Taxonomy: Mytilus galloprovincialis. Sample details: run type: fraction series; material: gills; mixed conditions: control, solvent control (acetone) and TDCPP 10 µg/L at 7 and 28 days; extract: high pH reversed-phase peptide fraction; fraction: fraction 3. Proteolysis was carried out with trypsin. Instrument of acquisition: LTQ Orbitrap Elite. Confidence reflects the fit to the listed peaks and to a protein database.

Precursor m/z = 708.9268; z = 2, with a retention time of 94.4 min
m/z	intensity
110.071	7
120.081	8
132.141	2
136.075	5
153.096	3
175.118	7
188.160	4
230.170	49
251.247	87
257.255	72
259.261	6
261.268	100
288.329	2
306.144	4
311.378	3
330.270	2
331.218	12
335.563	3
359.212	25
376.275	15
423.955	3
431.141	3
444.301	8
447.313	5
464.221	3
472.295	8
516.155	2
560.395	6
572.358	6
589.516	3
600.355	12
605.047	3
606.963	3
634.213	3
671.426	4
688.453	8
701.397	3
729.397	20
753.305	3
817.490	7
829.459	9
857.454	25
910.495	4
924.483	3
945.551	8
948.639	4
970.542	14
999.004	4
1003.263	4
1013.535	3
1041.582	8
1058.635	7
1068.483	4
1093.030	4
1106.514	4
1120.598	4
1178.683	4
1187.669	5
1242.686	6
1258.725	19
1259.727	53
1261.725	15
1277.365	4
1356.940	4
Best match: (tmt)-ELQEQLAK(tmt) (confident)
Mods: a TMT 6/10/11-plex tag on the N-terminus and a TMT 6/10/11-plex tag on K8
Formula: C57[13C]8H111N13[15N]2O19
Theoretical neutral mass: 1415.8390 Da
Error: +0.1 ppm
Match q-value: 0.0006
Species: Mytilus galloprovincialis
Observed mass: 1415.839 Da
Residues whose order the peaks leave open: none
Peak identities:
whole tag	230.170
a1	331.218
b1	359.212
y1	376.275
a2	444.301
y2	447.313
b2	472.295
y3	560.395
a3	572.358
b3	600.355
y4-NH3	671.426
y4	688.453
a4	701.397
b4	729.397
y5	817.490
a5	829.459
b5	857.454
y6	945.551
b6	970.542
b7	1041.582
y7	1058.635